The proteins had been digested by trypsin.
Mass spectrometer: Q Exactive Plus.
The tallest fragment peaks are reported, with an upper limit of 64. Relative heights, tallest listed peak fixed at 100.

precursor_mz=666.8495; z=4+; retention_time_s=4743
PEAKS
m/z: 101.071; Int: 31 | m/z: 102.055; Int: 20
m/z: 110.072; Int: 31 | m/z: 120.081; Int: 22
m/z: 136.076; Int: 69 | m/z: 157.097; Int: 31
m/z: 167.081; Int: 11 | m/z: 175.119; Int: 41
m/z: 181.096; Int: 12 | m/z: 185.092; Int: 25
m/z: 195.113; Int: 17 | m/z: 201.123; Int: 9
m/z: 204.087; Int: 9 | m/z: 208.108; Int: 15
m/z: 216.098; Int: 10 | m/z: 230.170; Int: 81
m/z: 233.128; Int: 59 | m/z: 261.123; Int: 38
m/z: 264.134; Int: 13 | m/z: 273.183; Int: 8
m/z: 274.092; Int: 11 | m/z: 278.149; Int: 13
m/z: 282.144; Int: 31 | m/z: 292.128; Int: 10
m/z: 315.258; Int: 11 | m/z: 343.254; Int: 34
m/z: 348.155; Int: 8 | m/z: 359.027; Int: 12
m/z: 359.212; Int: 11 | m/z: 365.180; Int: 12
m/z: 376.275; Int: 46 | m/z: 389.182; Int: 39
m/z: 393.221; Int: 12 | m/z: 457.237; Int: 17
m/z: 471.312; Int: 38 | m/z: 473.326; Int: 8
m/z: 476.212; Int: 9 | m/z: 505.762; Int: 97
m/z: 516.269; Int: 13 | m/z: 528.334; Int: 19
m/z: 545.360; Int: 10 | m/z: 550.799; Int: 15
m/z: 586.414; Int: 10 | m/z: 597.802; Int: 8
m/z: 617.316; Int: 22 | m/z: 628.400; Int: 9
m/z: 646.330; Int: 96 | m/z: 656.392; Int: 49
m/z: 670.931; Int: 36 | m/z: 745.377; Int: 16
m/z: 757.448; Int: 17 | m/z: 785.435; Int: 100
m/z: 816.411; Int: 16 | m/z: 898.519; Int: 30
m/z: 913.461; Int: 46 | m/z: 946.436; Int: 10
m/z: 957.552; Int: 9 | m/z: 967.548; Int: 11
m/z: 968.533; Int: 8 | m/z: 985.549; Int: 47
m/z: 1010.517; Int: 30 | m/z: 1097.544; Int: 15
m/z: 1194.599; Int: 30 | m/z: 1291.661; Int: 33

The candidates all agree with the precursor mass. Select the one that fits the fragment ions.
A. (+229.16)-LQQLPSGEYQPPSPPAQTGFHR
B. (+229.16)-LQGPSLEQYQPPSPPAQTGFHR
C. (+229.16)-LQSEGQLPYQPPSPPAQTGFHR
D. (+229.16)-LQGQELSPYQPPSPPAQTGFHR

Best fit: D

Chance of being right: 0.99
Marked peaks: 175.12 y1, 516.27 y4, 617.32 y5, 745.38 y6, 816.41 y7, 913.46 y8, 457.24 y8++, 1010.52 y9, 505.76 y9++, 1097.54 y10, 1194.60 y11, 597.80 y11++, 1291.66 y12, 646.33 y12++, 343.25 b1, 471.31 b2, 528.33 b3, 656.39 b4, 785.44 b5, 898.52 b6, 985.55 b7, 967.55 b7-H2O, 968.53 b7-NH3, 315.26 a1, 628.40 a4, 957.55 a7, 157.10 int(SP-CO), 167.08 int(SP-H2O), 185.09 int(SP), 195.11 int(PP), 201.12 int(LS), 233.13 int(PY-CO), 261.12 int(PY), 264.13 int(YQ-CO), 282.14 int(PPS), 292.13 int(YQ), 348.16 int(SPY), 389.18 int(PYQ), 476.21 int(SPYQ), 101.07 immonium Q, 102.06 immonium E, 110.07 immonium H, 120.08 immonium F, 136.08 immonium Y, 230.17 intact tag